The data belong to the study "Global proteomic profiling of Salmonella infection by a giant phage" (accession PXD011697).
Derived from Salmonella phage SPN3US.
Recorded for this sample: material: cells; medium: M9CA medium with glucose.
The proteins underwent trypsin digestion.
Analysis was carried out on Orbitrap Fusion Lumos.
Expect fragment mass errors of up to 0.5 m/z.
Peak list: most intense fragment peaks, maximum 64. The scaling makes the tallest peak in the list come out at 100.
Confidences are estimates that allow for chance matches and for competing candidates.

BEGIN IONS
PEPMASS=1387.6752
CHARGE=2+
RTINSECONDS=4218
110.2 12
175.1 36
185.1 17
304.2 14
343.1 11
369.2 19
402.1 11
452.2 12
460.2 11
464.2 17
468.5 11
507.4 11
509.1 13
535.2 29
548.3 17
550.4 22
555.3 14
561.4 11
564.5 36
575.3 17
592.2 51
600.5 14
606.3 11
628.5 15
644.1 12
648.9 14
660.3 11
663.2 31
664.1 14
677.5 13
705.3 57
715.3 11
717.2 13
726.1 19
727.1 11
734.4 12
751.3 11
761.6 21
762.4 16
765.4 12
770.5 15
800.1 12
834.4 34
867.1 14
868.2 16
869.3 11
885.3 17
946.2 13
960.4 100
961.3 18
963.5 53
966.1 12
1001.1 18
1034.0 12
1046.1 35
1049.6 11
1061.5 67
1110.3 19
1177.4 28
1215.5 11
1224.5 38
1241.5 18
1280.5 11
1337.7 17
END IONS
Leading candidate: LVQNHLEEM[Oxidation]MPVIYTPTVGAAC[Carbamidomethyl]ER - 80%; or LVQNHLEEMM[Oxidation]PVIYTPTVGAAC[Carbamidomethyl]ER - 20%
Precursor neutral mass: 2773.336 Da
Fragment assignments, taking the likeliest candidate:
ion	m/z
y1	175.1
a2	185.1
y2	304.2
y3	464.2
y4	535.2
b5-17	575.3
b5	592.2
y5	606.3
y6	663.2
y6+i	664.1
b6	705.3
y7	762.4
b7	834.4
y9	960.4
y9+i	961.3
b8	963.5
y10	1061.5
y11 or b10-17	1224.5
b10	1241.5
y12	1337.7